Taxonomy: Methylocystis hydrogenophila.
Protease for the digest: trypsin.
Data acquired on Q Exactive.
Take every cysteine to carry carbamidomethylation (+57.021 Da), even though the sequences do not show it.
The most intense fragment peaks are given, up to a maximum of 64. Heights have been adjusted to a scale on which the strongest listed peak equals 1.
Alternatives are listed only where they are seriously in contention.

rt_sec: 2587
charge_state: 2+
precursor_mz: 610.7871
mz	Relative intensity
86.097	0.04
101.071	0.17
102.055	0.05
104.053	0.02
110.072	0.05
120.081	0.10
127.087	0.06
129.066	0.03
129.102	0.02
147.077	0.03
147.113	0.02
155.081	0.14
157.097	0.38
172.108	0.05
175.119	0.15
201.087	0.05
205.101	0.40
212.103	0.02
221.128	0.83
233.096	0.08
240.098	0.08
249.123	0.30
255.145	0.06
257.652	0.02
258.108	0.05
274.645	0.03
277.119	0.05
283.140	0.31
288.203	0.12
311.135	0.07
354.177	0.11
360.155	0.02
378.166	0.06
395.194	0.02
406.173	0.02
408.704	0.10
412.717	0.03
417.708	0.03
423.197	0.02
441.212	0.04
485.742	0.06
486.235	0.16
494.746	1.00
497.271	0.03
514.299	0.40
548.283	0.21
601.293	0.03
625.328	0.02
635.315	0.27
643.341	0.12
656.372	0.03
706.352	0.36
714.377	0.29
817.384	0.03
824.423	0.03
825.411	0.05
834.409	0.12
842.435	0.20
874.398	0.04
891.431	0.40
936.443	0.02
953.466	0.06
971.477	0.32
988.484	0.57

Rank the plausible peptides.
1) TMPGQASPFER 99%

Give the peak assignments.
101.071 -> immonium Q | 102.055 -> immonium E | 104.053 -> immonium M | 120.081 -> immonium F | 127.087 -> internal-PG-CO | 155.081 -> internal-PG | 175.119 -> y1 | 205.101 -> a2 | 233.096 -> b2 | 277.119 -> internal-FE | 283.140 -> internal-PGQ | 354.177 -> internal-PGQA | 408.704 -> y7-H2O++ | 417.708 -> y7++ | 441.212 -> internal-PGQAS | 485.742 -> y9-H2O++ | 486.235 -> y9-NH3++ | 494.746 -> y9++ | 548.283 -> y4 | 635.315 -> y5 | 706.352 -> y6 | 817.384 -> y7-NH3 | 834.409 -> y7 | 874.398 -> y8-NH3 | 891.431 -> y8 | 988.484 -> y9
Further peaks fit a co-eluting peptide: TFEQAEPELR [z=2] - 249.123 -> b2 | 288.203 -> y2 | 378.166 -> b3 | 514.299 -> y4 | 643.341 -> y5 | 714.377 -> y6 | 842.435 -> y7 | 971.477 -> y8